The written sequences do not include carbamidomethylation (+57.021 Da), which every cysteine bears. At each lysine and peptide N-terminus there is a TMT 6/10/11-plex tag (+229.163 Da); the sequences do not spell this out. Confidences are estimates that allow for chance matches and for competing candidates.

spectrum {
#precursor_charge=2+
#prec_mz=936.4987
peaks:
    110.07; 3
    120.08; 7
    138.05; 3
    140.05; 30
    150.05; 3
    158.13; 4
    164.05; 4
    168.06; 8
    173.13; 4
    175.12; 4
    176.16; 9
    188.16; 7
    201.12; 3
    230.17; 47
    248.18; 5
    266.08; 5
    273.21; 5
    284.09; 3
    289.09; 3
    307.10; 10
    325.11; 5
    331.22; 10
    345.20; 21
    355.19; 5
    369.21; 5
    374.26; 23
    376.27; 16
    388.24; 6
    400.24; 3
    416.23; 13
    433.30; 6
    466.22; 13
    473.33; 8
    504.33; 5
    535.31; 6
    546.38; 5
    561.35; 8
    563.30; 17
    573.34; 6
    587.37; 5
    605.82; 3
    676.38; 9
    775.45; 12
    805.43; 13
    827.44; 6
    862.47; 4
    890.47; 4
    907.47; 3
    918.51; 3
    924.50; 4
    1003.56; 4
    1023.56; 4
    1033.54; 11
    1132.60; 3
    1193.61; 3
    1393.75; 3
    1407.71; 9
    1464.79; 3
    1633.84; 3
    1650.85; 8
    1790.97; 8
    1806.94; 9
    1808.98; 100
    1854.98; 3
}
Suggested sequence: DAFLELDSTM[Oxidation]QK
Certainty: confident, 99%
Close rivals: none found
Modified residues: oxidation on M10 | Molecular formula: C76[13C]8H136N16[15N]2O27S | Bonds covered: 9 of 11 | Source protein: PPM-type phosphatase domain-containing protein (NEMVEDRAFT_v1g213347, A7SJS2) | Position in protein: 107-118 | Order taken from the database: S8-M10
Marked peaks: cleaved tag = 230.17, b1 = 345.20, b3 = 563.30, y1 = 376.27, b5 = 805.43, b2 = 416.23, y5-CH4SO = 775.45, b7 = 1033.54, b4 = 676.38, imm F = 120.08, a2 = 388.24, a3 = 535.31, y3-CH4SO = 587.37, y2 = 504.33, y7-CH4SO = 1003.56, y6-CH4SO = 890.47, y8-CH4SO = 1132.60, b6 = 918.51

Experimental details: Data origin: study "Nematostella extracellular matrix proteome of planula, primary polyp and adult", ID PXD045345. Source organism: Nematostella vectensis. The peptides come from proteins digested with trypsin. Data acquired on Q Exactive.